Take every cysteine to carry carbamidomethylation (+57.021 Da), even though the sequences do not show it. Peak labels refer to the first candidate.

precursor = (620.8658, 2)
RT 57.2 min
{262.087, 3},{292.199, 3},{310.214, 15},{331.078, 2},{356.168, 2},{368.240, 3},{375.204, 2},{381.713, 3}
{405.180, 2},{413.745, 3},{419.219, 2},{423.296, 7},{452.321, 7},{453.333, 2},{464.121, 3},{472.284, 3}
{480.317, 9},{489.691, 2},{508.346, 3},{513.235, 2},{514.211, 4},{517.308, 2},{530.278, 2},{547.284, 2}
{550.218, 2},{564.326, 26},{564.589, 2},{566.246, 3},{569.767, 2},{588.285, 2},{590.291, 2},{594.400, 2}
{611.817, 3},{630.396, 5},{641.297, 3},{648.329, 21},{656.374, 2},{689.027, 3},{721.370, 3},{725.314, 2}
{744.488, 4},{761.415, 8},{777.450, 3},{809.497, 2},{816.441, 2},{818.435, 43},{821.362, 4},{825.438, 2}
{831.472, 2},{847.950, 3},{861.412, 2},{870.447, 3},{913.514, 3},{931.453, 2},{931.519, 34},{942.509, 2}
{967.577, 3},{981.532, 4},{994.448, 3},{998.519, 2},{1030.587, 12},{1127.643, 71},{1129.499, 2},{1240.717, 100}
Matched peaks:
547.284 → y7
648.329 → y8
761.415 → y9
818.435 → y10
931.519 → y11
1030.587 → y12
1127.643 → y13
564.326 → y13^2
310.214 → b3
423.296 → b4
480.317 → b5
913.514 → y11-H2O
292.199 → b3-H2O
452.321 → a5
1240.717 → p
Possible peptides:
- IPVLGITGTGGAGK	99%
PTMs: none; Formula: C55H97N15O17; Calculated monoisotopic mass: 1239.7187 Da; Share of listed intensity explained: 74%; Cleavages seen: 7 of 13; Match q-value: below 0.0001; Source protein: Fused isobutyryl-CoA mutase (icmF, A0A1J7CIH4); Location: 196-209; Protein's organism: Flavobacterium johnsoniae; Measured neutral mass: 1239.717 Da; Stretches of unproven order: G8-K14

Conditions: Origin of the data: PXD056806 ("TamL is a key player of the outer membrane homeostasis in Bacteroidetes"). Biological source: Flavobacterium johnsoniae. Peptides were generated by digestion with trypsin. These spectra were measured on timsTOF Pro.